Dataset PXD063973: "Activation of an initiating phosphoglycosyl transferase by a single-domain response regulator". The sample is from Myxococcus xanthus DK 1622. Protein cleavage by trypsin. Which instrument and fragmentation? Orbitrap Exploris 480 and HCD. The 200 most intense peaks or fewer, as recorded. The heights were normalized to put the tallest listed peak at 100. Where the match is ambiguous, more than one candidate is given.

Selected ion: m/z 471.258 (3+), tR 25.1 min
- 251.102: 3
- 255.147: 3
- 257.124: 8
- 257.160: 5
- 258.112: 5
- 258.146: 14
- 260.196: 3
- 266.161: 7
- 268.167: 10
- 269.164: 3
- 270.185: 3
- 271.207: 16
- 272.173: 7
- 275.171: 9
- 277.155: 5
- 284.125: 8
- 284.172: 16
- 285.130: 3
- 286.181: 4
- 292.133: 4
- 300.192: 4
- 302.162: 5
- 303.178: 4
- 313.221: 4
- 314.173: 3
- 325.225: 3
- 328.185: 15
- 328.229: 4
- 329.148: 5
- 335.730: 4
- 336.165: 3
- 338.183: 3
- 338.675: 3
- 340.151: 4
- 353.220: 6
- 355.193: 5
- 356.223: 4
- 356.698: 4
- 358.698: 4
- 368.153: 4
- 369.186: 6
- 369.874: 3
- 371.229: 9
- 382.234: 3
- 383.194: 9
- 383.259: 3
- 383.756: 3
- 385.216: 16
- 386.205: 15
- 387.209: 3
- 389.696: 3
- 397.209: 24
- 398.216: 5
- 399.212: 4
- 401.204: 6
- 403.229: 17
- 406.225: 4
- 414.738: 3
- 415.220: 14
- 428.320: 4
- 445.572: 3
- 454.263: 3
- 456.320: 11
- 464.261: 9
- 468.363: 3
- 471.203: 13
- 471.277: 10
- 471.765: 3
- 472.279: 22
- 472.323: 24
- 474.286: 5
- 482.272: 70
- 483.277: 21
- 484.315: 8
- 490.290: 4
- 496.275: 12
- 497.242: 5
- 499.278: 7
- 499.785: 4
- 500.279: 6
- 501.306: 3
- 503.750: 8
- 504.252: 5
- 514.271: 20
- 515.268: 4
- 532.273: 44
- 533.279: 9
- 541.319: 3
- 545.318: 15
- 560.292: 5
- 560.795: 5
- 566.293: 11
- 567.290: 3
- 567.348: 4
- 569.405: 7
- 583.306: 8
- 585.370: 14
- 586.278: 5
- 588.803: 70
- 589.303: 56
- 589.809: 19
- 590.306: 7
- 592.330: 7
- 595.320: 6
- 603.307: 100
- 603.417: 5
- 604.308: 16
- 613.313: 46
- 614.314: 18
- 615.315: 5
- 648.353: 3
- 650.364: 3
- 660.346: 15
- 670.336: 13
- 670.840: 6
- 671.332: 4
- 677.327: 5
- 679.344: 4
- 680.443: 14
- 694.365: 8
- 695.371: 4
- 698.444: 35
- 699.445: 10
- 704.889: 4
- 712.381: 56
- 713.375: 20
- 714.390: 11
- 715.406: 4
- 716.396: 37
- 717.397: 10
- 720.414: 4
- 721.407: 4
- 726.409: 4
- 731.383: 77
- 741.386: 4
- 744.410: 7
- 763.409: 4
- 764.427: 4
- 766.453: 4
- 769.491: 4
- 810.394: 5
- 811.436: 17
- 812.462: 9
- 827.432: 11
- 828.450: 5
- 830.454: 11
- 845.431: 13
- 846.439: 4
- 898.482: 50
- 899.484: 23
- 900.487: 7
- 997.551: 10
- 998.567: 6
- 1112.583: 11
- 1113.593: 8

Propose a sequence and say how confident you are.
SVIDVSVVMPTHK (0.99)

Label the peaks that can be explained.
y2-H2O (266.161); y2 (284.172); b3 (300.192); int VID (328.185); int PTH (336.165); y6++ (356.698); y3 (385.216); b4-H2O (397.209); b4-H2O isotope (398.216); int DVSV (401.204); y7++ (406.225); b4 (415.220); y4-H2O (464.261); y4 (482.272); y4 isotope (483.277); b5-H2O (496.275); y9++ (499.278); b6-H2O (583.306); y5 (613.313); y5 isotope (614.314); y5 2nd isotope (615.315); y6-H2O (694.365); y6-H2O isotope (695.371); y6 (712.381); y8 (898.482); y8 isotope (899.484); y8 2nd isotope (900.487); y9 (997.551); y10 (1112.583); y10 isotope (1113.593)

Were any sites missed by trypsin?
No missed sites.

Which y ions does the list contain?
y2, y3, y4, y5, y6, y7, y8, y9 and y10.

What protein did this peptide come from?
Glycosyl transferase, group 2 family protein (MXAN_2359, Q1D9U4), residues 11 to 23.

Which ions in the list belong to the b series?
b3 and b4.